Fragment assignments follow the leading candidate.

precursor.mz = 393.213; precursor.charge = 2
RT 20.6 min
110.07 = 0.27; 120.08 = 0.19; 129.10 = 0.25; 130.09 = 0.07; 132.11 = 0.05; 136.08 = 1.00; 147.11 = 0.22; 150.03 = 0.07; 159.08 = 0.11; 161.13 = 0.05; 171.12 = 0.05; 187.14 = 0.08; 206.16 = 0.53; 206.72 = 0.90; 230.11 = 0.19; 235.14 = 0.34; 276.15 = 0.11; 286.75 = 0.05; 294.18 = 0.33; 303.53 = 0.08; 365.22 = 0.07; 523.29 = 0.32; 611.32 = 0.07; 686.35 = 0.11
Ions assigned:
120.08 immonium F
129.10 y1-H2O
130.09 y1-NH3
136.08 immonium Y
147.11 y1
159.08 internal-SA
230.11 internal-SAA
235.14 a2
294.18 y2
365.22 y3
523.29 y5
686.35 y6
Candidate: VYSAAFK - confident
Modifications: none | Molecular formula: C38H56N8O10 | Calculated mass: 784.4119 Da | Matched intensity: 58% | Bonds covered: 5 of 6 | Species: Pyrococcus furiosus | Order not shown by the fragments: S3-A4

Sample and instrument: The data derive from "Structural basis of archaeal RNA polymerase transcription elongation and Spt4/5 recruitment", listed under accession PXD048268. The sample was prepared from Pyrococcus furiosus. The sample: strain: HisOnly; material: His-tag affinity eluate from cell lysate; genotype: plasmid expressing 6xHis-tag only; treatment: pulldown bait: His-tag only (control); time: 12 hours growth; medium: half-strength SME with yeast extract, peptone, pyruvate; setting: 95 °C, anaerobic. The digesting enzyme was trypsin. The spectra were recorded on Q Exactive HF.